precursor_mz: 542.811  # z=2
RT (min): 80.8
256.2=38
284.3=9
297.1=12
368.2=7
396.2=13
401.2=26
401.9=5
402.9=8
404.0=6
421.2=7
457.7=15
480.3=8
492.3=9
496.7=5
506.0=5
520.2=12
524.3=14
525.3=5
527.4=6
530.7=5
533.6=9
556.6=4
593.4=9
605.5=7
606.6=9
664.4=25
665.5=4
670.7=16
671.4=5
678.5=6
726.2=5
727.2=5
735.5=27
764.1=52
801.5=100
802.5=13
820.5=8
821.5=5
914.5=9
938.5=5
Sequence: (cam)-LLHAIFGEK
Est. probability: 80%
Measured neutral mass: 1083.607 Da
Assignments: 480.3 is y4, 593.4 is y5, 297.1 is y5++, 664.4 is y6, 801.5 is y7, 401.2 is y7++, 914.5 is y8, 457.7 is y8++, 284.3 is b2, 421.2 is b3, 492.3 is b4, 605.5 is b5, 938.5 is b8, 256.2 is a2, 665.5 is y6 isotope, 802.5 is y7 isotope

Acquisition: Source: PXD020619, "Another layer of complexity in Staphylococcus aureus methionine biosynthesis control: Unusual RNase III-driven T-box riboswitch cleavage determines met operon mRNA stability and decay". The sample was sourced from Staphylococcus aureus subsp. aureus str. Newman. Recorded for this sample: strain: Newman; material: cells; medium: chemically defined medium without methionine; treatment: methionine addition after methionine deprivation; dose: 10 mM methionine; time: 60 min after methionine addition; method: Orbitrap Elite, label-free. Digested with trypsin. Fragmentation: CID. MS2 resolution: low (0.5 m/z tolerance).